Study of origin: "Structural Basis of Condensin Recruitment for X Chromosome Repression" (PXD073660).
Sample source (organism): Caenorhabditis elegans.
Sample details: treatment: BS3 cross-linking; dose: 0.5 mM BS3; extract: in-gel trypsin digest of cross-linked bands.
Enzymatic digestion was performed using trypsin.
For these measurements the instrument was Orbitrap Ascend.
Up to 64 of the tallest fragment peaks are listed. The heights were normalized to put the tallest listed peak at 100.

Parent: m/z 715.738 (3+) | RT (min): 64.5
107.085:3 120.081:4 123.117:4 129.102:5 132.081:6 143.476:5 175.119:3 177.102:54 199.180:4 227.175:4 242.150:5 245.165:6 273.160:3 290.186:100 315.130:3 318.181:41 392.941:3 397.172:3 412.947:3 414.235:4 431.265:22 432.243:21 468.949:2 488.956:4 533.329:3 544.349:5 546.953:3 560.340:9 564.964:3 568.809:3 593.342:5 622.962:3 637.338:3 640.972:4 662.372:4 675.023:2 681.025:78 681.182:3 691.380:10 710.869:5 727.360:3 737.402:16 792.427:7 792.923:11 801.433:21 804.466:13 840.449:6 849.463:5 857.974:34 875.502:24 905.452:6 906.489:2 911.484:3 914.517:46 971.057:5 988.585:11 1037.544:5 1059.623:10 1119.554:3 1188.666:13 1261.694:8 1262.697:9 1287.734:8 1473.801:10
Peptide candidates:
1. (+57.02)-FLILQGEVEAIALMKPTSK	80%
Neutral mass: 2144.192 Da
Fragment assignments: F immonium = 120.081, y1-H2O = 129.102, a1 = 177.102, internal LI-CO = 199.180, internal LI = 227.175, internal LQ = 242.150, a2 = 290.186, internal QGE = 315.130, b2 = 318.181, y4-H2O = 414.235, b3 = 431.265, y4 = 432.243, b4 = 544.349, y5 = 560.340, y6 = 691.380, y14 2+ = 737.402, y15-H2O 2+ = 792.427, y15-NH3 2+ = 792.923, y15 2+ = 801.433, y7 = 804.466, y16-NH3 2+ = 849.463, y16 2+ = 857.974, y8 = 875.502, y17 2+ = 914.517, y18 2+ = 971.057, y9 = 988.585, y10 = 1059.623, y11 = 1188.666, y12 = 1287.734, y14 = 1473.801